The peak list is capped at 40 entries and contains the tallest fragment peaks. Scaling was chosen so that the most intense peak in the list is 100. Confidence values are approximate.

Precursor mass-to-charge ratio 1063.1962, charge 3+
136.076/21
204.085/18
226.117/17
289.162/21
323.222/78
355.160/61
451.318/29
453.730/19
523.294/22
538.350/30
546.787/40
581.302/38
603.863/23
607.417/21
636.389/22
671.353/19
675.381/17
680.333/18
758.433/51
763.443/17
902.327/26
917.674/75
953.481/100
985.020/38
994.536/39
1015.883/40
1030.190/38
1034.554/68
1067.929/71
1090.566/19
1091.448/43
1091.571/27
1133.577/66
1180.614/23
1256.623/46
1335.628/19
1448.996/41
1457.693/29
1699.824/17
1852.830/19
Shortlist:
* (tmtpro)-EEIMVQGMPQEPVNIEEGDGYSK(tmtpro) | probable, 90%
Mods: a TMTpro tag on the N-terminus and a TMTpro tag on K23 | Theoretical neutral mass: 3186.5710 Da | Precursor error: -1.3 ppm | Share of listed intensity explained: 16% | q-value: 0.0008 | Protein: Ankyrin-2 (ANK2, Q01484) | Taxon: Homo sapiens | Neutral mass: 3186.567 Da | Residues whose order the peaks leave open: E1-Q6, M8-D19, G20-Y21
Peaks accounted for:
- imm Y, 136.076
- y1, 451.318
- y2, 538.350
- y4, 758.433
- b6, 1034.554
- b7, 1091.571

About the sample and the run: This sample is of Homo sapiens origin. Experimental condition: run type: fraction series; material: spinal cord tissue; extract: high-pH reversed-phase peptide fraction; fraction: 49. The protease used was trypsin. Instrument: Orbitrap Astral, HCD.